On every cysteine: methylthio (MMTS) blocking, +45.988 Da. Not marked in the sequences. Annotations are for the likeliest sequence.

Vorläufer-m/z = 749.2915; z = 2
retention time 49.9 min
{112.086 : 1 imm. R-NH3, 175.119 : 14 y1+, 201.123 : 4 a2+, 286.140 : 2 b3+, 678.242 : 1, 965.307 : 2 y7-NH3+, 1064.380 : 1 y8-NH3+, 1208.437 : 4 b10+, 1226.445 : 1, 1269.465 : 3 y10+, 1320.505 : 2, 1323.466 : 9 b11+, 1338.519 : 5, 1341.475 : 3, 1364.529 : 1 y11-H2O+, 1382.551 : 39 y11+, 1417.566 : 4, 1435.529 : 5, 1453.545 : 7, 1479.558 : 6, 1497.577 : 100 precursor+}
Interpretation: DIGMVYTEQCDR plus a sodium ion in place of a proton (+21.982 Da), site not determined, toss-up, 40%
Observed mass: 1496.568 Da

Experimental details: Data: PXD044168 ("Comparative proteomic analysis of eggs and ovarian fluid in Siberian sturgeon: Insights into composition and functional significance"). The specimen is from Acipenser baerii. Enzymatic digestion was performed using trypsin. Which instrument? Orbitrap Exploris 480.